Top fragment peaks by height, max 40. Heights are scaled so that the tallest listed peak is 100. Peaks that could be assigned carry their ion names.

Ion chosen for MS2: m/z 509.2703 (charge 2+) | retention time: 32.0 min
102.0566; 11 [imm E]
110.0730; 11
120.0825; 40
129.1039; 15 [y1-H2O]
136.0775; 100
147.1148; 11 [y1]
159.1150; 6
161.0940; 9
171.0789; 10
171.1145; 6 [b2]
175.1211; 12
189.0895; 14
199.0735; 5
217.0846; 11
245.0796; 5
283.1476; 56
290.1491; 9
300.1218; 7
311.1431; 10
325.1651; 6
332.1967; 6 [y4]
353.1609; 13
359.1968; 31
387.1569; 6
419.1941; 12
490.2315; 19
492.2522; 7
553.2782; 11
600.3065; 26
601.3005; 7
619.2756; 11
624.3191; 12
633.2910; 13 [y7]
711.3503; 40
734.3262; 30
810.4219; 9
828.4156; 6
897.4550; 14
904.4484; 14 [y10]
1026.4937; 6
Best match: IGITGEN[Deamidated]GAGK - 0.85; something unlisted - 0.15
Mods: deamidation on N7
Formula: C42H72N12O17
Mass error: +12.0 ppm
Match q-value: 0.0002
Order not fixed by the main ion series: I3-T4, G5-N7, G8-G10

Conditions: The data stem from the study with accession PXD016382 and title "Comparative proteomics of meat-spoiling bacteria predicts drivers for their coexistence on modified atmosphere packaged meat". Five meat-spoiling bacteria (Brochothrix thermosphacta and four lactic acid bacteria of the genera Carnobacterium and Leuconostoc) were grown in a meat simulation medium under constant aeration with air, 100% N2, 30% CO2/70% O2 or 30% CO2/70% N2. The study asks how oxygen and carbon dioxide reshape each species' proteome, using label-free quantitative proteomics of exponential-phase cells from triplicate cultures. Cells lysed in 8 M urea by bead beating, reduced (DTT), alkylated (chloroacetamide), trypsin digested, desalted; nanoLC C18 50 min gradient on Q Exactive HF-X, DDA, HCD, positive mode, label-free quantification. The enzyme used for digestion was trypsin. Note that the data were acquired on Q Exactive HF-X with HCD fragmentation.